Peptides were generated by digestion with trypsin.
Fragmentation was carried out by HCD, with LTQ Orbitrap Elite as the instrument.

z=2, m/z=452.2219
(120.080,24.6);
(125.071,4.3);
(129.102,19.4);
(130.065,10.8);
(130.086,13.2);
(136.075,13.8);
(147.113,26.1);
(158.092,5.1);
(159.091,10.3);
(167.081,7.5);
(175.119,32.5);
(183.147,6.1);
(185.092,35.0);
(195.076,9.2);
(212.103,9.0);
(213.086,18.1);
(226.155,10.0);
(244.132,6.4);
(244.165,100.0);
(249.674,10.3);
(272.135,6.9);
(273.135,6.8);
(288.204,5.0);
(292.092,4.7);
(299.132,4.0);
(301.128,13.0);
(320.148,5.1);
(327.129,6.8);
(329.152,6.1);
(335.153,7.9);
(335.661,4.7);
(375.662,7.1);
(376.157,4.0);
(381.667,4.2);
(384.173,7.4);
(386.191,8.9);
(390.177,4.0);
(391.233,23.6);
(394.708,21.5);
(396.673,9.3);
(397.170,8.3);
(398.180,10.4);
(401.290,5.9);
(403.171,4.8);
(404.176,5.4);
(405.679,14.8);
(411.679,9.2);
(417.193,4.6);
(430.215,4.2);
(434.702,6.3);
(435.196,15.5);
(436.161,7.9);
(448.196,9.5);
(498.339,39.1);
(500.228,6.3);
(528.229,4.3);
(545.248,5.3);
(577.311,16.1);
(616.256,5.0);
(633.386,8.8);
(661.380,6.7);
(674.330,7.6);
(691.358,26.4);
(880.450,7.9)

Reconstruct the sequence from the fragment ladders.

With m/z 452.2219 and charge 2+, the precursor has a neutral mass of 902.429 Da.

We read the y series from the C-terminus, starting from water plus a proton (19.018):
y1 147.113: +128.095 = K
y2 244.165: +97.052 = P
y3 391.233: +147.068 = F
y4 577.311: +186.078 = W
y5 691.358: +114.047 = N
The whole peptide (MH+) lies 212.08 above the last y ion, matching possibly D + P

b ladder, starting at 1.007 for a proton, read from the N-terminus:
b2 213.086: +212.079 = possibly D + P
b3 327.129: +114.043 = N

These steps get as far as [212.079 Da]NWFPK, leaving the gaps open.

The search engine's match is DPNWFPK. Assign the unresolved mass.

DP accounts for the 212.079 gap (calc. 212.080).
Total: 902.429 Da calculated, 902.429 Da from the precursor.

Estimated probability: 99%
Interpreted peaks: 120.080: immonium F, 129.102: y1-18, 130.086: y1-17, 147.113: y1, 159.091: immonium W, 185.092: a2, 195.076: b2-18, 212.103: int. PN, 213.086: b2, 226.155: y2-18, 244.165: y2, 273.135: int. NW-28, 299.132: a3, 301.128: int. NW, 327.129: b3, 386.191: y6-17^2, 391.233: y3, 394.708: y6^2, 398.180: int. PNW, 448.196: int. NWF, 545.248: int. PNWF, 577.311: y4, 674.330: y5-17, 691.358: y5